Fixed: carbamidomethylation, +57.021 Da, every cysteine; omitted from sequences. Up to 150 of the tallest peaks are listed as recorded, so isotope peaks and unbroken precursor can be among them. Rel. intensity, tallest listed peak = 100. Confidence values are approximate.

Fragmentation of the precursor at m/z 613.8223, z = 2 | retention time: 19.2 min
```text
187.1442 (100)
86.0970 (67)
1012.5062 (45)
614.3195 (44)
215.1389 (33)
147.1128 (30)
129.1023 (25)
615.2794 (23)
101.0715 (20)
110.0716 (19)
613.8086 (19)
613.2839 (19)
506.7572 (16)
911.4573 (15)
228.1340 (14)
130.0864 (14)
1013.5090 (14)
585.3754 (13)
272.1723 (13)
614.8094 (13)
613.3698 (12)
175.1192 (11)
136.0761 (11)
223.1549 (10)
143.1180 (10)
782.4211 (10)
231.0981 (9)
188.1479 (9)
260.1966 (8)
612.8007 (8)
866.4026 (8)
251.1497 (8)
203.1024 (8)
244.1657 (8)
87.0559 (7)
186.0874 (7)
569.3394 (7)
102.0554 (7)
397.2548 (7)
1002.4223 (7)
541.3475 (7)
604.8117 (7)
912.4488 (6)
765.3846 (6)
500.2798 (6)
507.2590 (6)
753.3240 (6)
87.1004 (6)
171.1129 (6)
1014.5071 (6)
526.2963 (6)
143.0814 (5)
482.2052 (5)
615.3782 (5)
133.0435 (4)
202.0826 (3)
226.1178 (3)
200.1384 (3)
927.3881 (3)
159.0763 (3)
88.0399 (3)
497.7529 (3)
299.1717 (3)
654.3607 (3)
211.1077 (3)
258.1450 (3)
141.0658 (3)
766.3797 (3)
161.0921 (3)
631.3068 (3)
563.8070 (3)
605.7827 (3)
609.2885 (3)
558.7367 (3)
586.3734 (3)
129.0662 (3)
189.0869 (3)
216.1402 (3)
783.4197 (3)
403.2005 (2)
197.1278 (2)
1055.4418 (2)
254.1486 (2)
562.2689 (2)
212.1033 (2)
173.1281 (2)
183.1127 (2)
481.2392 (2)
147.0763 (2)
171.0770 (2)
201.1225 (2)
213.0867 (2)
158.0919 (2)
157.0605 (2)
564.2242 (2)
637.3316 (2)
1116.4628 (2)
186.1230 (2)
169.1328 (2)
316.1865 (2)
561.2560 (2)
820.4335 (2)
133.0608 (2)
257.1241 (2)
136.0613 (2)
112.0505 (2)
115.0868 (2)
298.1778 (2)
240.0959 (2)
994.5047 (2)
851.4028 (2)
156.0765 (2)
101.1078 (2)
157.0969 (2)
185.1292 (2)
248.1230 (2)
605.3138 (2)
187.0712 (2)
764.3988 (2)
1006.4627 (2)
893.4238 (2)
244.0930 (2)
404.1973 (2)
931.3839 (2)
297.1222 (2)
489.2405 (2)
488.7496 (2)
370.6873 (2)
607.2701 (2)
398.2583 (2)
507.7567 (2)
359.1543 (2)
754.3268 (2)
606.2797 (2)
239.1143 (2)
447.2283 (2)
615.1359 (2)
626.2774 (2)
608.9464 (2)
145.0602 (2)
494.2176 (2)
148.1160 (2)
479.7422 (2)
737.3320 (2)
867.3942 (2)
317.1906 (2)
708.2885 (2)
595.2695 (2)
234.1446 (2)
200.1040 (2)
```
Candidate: TLTEQQEHLK (99%)
Mods: none | Molecular formula: C52H87N15O19 | Calculated monoisotopic mass: 1225.6303 Da | Explained intensity: 54% | Backbone bonds with an ion: 8 of 9 | Protein's organism: Giardia intestinalis | Measured neutral mass: 1225.630 Da
Interpreted peaks: 147.1128 = y1, 260.1966 = y2, 397.2548 = y3, 526.2963 = y4, 654.3607 = y5, 782.4211 = y6, 911.4573 = y7, 1012.5062 = y8, 506.7572 = y8 2+, 215.1389 = b2, 316.1865 = b3, 129.1023 = y1-H2O, 130.0864 = y1-NH3, 637.3316 = y5-NH3, 764.3988 = y6-H2O, 765.3846 = y6-NH3, 447.2283 = y7-H2O 2+, 497.7529 = y8-H2O 2+, 197.1278 = b2-H2O, 298.1778 = b3-H2O, 187.1442 = a2, 604.8117 = precursor-H2O 2+, 203.1024 = TE-CO internal, 213.0867 = TE-H2O internal, 223.1549 = HL-CO internal, 231.0981 = TE internal, 251.1497 = HL internal, 257.1241 = QQ internal, 359.1543 = TEQ internal, 86.0970 = imm(L/I), 101.0715 = imm(Q), 101.1078 = imm(K), 102.0554 = imm(E), 110.0716 = imm(H), 87.1004 = imm(L/I) isotope, 148.1160 = y1 isotope, 188.1479 = a2 isotope, 216.1402 = b2 isotope, 398.2583 = y3 isotope, 507.2590 = y8 2+ isotope, 507.7567 = y8 2+ 2nd isotope, 605.3138 = precursor-H2O 2+ isotope, 783.4197 = y6 isotope, 1013.5090 = y8 isotope, 1014.5071 = y8 2nd isotope

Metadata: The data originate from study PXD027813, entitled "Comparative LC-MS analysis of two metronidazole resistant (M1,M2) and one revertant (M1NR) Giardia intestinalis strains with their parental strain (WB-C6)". The analysed material came from Giardia lamblia ATCC 50803. The sample: material: trophozoite cells; medium: TYI-S-33; strain: WB-C6; genotype: parental, metronidazole sensitive. The protease here was trypsin. For these measurements the instrument was Q Exactive Plus and fragmentation was done by HCD.